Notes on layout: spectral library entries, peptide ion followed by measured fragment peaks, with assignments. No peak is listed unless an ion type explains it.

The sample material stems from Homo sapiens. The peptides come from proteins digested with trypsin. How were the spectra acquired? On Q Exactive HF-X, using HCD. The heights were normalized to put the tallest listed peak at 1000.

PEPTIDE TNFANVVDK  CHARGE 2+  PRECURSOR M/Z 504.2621
792.43[1000] [y7] 645.36[644] [y6] 574.32[481] [y5] 361.21[513] [y3] 262.14[504] [y2]
216.10[777] [b2] 147.11[426] [y1] 130.09[272] [y1-NH3] 129.10[460] [y1-H2O] 120.08[281] [imm(F)]
Match probability: 0.99

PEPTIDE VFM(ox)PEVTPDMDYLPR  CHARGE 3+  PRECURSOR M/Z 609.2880
1006.47[441] [y8] 909.41[397] [y7] 663.34[666] [y5] 548.32[1000] [y4] 503.74[263] [y8++]
385.26[408] [y3] 326.17[528] [internal-PEV] 272.17[532] [y2] 247.14[551] [b2] 227.10[691] [internal-PE]
219.15[514] [a2] 213.09[576] [internal-PD] 199.11[316] [internal-TP] 175.12[438] [y1] 136.08[270] [imm(Y)]
120.08[745] [imm(F)] 104.05[262] [imm(M)]
Match probability: 0.85
Runners-up: VFMP(ox)EVTPDMDYLPR 0.10

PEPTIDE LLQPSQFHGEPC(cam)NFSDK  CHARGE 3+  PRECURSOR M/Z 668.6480
1190.48[191] [y10] 1053.43[296] [y9] 880.87[585] [y15-NH3++] 867.37[537] [y7] 825.36[928] [y14++]
816.84[144] [y14-NH3++] 777.33[149] [y13++ M+1] 776.83[120] [y13++] 610.28[119] [y5] 597.28[126] [internal-PSQFH]
496.24[105] [y4] 434.18[169] [y7++] 425.18[83] [y7-H2O++] 349.17[247] [y3] 313.15[84] [internal-QPS]
295.14[130] [internal-QPS-H2O] 262.14[126] [y2] 242.15[137] [internal-LQ] 227.18[428] [b2] 216.10[122] [internal-SQ]
199.18[1000] [a2] 166.09[323] [y3-H2O++] 147.11[224] [y1] 133.04[91] [imm(C(cam))] 130.09[88] [y1-NH3]
129.10[348] [y1-H2O] 120.08[572] [imm(F)] 110.07[132] [imm(H)] 101.07[724] [imm(Q)]
Match probability: 0.99

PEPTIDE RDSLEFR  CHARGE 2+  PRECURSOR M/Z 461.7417
766.37[310] [y6] 748.37[105] [b6] 720.37[176] [a6] 651.35[174] [y5] 601.29[833] [b5]
584.27[143] [b5-NH3] 573.30[282] [a5] 564.31[83] [y4] 472.25[107] [b4] 453.23[608] [precursor-NH3++]
451.23[79] [y3] 322.19[1000] [y2] 305.16[173] [y2-NH3] 277.12[94] [internal-EF] 272.14[134] [b2]
175.12[548] [y1] 158.09[250] [y1-NH3] 120.08[727] [imm(F)] 112.09[114] [imm(R-NH3)]
Match probability: 0.99